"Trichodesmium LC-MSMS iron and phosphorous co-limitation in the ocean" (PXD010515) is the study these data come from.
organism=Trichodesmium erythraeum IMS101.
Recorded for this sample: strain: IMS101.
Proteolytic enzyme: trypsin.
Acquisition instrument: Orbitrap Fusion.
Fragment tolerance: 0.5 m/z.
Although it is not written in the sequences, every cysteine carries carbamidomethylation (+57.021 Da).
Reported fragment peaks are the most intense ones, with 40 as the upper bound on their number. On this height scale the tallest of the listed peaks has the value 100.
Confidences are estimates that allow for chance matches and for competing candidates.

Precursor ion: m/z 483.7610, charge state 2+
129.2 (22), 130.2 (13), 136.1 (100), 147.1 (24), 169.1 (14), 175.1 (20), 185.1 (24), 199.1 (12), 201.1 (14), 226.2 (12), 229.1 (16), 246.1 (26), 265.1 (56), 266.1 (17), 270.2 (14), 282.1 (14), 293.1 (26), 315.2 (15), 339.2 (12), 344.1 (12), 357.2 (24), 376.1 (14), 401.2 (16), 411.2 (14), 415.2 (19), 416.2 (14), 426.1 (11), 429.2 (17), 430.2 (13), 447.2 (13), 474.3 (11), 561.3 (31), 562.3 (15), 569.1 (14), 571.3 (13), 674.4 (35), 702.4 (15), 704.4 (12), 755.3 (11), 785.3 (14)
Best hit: YELSVEVK (confidence 0.99)
PTMs: none
Molecular formula: C44H71N9O15
Calculated mass: 965.5070 Da
Matched intensity: 31%
Bond coverage: 5 of 7
From protein: DSH-like (Tery_3461, Q10YX1)
Protein positions: 792-799
Order not shown by the fragments: Y1-E2, V5-E6
What each peak is:
y1	147.1
y2	246.1
a2	265.1
b2	293.1
y3-H2O	357.2
y4	474.3
y5	561.3
y5 13C	562.3
y6	674.4